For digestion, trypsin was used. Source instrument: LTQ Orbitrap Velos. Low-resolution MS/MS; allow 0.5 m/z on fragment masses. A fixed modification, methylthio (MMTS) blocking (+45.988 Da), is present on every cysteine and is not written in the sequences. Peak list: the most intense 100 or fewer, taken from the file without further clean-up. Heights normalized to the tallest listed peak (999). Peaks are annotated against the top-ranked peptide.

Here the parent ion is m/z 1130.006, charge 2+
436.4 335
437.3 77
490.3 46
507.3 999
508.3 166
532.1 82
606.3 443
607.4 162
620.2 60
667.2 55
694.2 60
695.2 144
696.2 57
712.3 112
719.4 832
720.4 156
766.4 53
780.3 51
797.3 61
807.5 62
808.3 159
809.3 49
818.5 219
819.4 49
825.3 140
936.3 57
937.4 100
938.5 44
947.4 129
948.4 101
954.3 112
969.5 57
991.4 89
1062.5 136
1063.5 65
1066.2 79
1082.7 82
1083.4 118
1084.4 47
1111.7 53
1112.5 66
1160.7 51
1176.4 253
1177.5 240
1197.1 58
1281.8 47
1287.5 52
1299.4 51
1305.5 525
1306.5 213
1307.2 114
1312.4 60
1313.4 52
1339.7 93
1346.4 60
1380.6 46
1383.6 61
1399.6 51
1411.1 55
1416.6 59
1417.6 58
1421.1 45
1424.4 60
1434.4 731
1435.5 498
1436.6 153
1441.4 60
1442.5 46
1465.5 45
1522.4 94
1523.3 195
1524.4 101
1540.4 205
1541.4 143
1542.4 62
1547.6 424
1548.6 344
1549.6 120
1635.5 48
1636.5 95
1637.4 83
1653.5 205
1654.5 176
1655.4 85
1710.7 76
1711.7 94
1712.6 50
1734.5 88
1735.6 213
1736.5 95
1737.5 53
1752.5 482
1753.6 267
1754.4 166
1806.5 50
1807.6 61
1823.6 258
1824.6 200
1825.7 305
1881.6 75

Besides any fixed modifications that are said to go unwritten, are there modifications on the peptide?
No modifications to list.

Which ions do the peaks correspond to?
436.4	y(4)
507.3	y(5) +A
606.3	y(6) +V
719.4	y(7) +L
818.5	y(8) +V
947.4	y(9) +E
1062.5	y(10) +D
1176.4	y(11) +N
1305.5	y(12) +E
1434.4	y(13) +E
1547.6	y(14) +I
1710.7	y(15) +Y
969.5	y(17)^2 +LN
712.3	b(6)
825.3	b(7) +I
954.3	b(8) +E
1083.4	b(9) +E
1312.4	b(11) +ND
1441.4	b(12) +E
1540.4	b(13) +V
1653.5	b(14) +L
1752.5	b(15) +V
1823.6	b(16) +A
1287.5	y(12)-H2O
1416.6	y(13)-H2O
1807.6	y(16)-NH3
532.1	b(5)-NH3
694.2	b(6)-H2O
695.2	b(6)-NH3
808.3	b(7)-NH3
936.3	b(8)-H2O
937.4	b(8)-NH3
1066.2	b(9)-NH3
1424.4	b(12)-NH3
1522.4	b(13)-H2O
1523.3	b(13)-NH3
1635.5	b(14)-H2O
1636.5	b(14)-NH3
1734.5	b(15)-H2O
1735.6	b(15)-NH3
797.3	a(7)
437.3	y(4) 13C
508.3	y(5) 13C
607.4	y(6) 13C
696.2	b(6)-NH3 13C
720.4	y(7) 13C
809.3	b(7)-NH3 13C
819.4	y(8) 13C
938.5	b(8)-NH3 13C
1063.5	y(10) 13C
1084.4	b(9) 13C
1306.5	y(12) 13C
1313.4	b(11) 13C
1435.5	y(13) 13C
1442.5	b(12) 13C
1524.4	b(13)-NH3 13C
1541.4	b(13) 13C
1548.6	y(14) 13C
1637.4	b(14)-NH3 13C
1654.5	b(14) 13C
1711.7	y(15) 13C
1736.5	b(15)-NH3 13C
1753.6	b(15) 13C

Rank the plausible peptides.
1. DGCLNYIEENDEVLVAGFGR 0.99

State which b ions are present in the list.
b6, b7, b8, b9, b11, b12, b13, b14, b15 and b16.